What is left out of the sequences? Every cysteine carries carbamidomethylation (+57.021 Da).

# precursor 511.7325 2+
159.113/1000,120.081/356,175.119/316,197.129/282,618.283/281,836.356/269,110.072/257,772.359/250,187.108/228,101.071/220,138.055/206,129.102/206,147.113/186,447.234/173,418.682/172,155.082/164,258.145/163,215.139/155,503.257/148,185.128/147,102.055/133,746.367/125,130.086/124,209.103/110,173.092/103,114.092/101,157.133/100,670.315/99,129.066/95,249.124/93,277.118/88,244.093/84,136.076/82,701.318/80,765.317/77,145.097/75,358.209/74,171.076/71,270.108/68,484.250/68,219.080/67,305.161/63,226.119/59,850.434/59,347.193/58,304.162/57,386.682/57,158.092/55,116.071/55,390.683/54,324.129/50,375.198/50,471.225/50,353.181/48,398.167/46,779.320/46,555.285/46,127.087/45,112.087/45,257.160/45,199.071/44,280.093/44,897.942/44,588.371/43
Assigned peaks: 175.119: y(1), 304.162: y(2), 375.198: y(3), 503.257: y(4), 618.283: y(5), 765.317: y(6), 836.356: y(7), 418.682: y(7)^2, 187.108: b(2), 258.145: b(3), 158.092: y(1)-NH3, 701.318: y(6)-CH4SO, 772.359: y(7)-CH4SO, 386.682: y(7)-CH4SO^2, 159.113: a(2), 101.071: imm Q, 102.055: imm E, 112.087: imm R-NH3
Likeliest peptide: SVAM(ox)DQAER 99%
Mods: oxidation on M4
Calculated monoisotopic mass: 1021.4499 Da
Error: +0.6 ppm
Intensity explained: 44%
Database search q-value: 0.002
Precursor neutral mass: 1021.450 Da
Termini: one end was not made by the enzyme

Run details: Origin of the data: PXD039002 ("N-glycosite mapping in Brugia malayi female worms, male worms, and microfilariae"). Biological source: Brugia malayi. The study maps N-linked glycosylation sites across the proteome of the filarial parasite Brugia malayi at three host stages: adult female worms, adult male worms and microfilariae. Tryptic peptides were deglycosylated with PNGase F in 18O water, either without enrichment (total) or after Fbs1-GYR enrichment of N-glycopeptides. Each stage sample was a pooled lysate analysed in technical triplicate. Experimental condition: material: whole worms; time: adult male; treatment: PNGase F deglycosylation in 18O water; extract: total tryptic peptides (no enrichment). Digestion of the proteins employed trypsin. Spectrometer: Q Exactive.